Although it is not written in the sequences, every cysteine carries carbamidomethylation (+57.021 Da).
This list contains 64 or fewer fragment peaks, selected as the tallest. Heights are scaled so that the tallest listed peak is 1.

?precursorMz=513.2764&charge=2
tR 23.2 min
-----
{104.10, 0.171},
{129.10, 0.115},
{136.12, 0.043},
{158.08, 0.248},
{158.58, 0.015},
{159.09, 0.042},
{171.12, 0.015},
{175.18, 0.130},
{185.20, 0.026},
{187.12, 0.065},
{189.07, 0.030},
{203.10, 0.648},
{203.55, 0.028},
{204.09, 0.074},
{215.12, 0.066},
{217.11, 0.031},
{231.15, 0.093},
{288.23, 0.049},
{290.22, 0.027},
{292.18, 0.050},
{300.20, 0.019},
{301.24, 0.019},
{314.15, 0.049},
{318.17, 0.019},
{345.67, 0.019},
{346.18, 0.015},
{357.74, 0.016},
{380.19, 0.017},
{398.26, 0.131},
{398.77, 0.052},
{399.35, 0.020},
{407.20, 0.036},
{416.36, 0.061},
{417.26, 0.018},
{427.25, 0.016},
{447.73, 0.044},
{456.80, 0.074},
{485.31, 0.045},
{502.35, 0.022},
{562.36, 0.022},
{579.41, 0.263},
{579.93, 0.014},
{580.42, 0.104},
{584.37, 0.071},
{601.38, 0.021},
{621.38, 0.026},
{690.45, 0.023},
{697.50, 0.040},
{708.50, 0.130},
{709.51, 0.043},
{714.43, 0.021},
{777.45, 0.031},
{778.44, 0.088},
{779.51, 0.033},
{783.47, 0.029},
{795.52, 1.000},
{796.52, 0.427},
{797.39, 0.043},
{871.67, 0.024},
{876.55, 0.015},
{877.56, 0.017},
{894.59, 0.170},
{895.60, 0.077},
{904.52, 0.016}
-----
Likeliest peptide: MVSEYKIR
Assignment confidence: 99%
Alternatives: none
Modifications: none | Elemental formula: C45H76N12O13S | Precursor mass error: +0.7 ppm | Backbone bonds with an ion: 7 of 7 | Taxon: Chlamydomonas reinhardtii | Neutral mass: 1024.538 Da | Order not shown by the fragments: none
Annotated peaks:
795.52 → y6
203.10 → a2
796.52 → y6 M+1
579.41 → y4
158.08 → y1-NH3
894.59 → y7
398.26 → y6++ or y3-H2O
175.18 → y1
708.50 → y5
231.15 → b2
778.44 → y6-NH3
895.60 → y7 M+1
416.36 → y3
288.23 → y2
136.12 → immonium Y
709.51 → y5 M+1
779.51 → y6-NH3 M+1
777.45 → y6-H2O
690.45 → y5-H2O
562.36 → y4-NH3
318.17 → b3
300.20 → b3-H2O
417.26 → y3 M+1
876.55 → y7-H2O

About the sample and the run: Organism(s): Chlamydomonas reinhardtii. The sample: material: cells; genotype: expressing Venus-3xFLAG-tagged chloroplast protein; treatment: anti-FLAG affinity purification; medium: TP medium, air bubbling, 150 umol photons m-2 s-1 light; extract: FLAG pull-down eluate, in-gel tryptic digest. Protease for the digest: trypsin. MS used: Orbitrap Fusion Lumos. Fragment m/z values are accurate only to about 0.5.